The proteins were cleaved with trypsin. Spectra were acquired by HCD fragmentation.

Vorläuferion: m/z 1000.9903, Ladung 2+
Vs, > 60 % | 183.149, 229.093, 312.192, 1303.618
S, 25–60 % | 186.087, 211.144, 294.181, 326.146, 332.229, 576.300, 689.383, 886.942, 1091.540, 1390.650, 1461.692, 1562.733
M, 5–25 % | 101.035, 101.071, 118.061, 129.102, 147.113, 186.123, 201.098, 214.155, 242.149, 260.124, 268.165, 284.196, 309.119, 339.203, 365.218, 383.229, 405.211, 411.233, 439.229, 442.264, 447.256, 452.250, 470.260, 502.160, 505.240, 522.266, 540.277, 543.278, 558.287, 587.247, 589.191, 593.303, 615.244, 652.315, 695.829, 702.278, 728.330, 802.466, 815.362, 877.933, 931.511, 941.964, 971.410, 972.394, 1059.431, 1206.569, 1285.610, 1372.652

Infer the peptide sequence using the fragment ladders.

With a charge of 2+, the precursor at m/z 1000.9903 amounts to 1999.966 Da as a neutral molecule.

Take water plus a proton (19.018) as the start and read the y series from the C-terminus:
y1 147.113: +128.095 = K
y3 332.229: +185.116 = maybe G + K; order not shown
y4 447.256: +115.027 = D
y5 576.300: +129.044 = E
y6 689.383: +113.083 = L/I
y7 802.466: +113.083 = L/I
y8 931.511: +129.045 = E
y9 1091.540: +160.029 = C(+57.02)
y10 1206.569: +115.029 = D
y11 1303.618: +97.049 = P
y12 1390.650: +87.032 = S
y13 1461.692: +71.042 = A
y14 1562.733: +101.041 = T
Subtract the last y ion from the whole peptide (MH+): 438.24 = an open gap

b series, reading in from the N-terminus, initial value a proton (1.007):
b1 101.035: +100.028 = G with the terminal +43.01
b2 229.093: +128.058 = Q
b3 326.146: +97.053 = P
b4 439.229: +113.083 = L/I
b5 540.277: +101.048 = T

From these steps alone: [Carbamyl]-GQPLTASPDC[Carbamidomethyl]ELLED[gap 185.116]K. Leu and Ile weigh the same, so both are written L.

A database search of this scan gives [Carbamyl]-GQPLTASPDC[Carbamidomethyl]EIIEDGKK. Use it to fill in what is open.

GK weighs 185.116, for the gap of 185.116.
Peptide mass: 1999.952 Da (calculated).

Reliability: 0.99
Identified fragments:
101.035: b1
101.071: immonium Q
129.102: y1-H2O
147.113: y1
183.149: internal PL-CO
186.123: internal GK
201.098: a2
211.144: internal PL
229.093: b2
260.124: internal TAS
294.181: internal PLT-H2O
309.119: b3-NH3
312.192: internal PLT
326.146: b3
332.229: y3
339.203: internal QPL
383.229: internal PLTA
411.233: a4
439.229: b4
447.256: y4
470.260: internal PLTAS
502.160: internal PDC[Carbamidomethyl]E
522.266: b5-H2O
540.277: b5
558.287: y5-H2O
576.300: y5
593.303: b6-H2O
615.244: internal PDC[Carbamidomethyl]EI
652.315: y11(2+)
689.383: y6
695.829: y12(2+)
728.330: internal PDC[Carbamidomethyl]EII
802.466: y7
877.933: y16-H2O(2+)
886.942: y16(2+)
931.511: y8
941.964: y17-H2O(2+)
1091.540: y9
1206.569: y10
1285.610: y11-H2O
1303.618: y11
1372.652: y12-H2O
1390.650: y12
1461.692: y13
1562.733: y14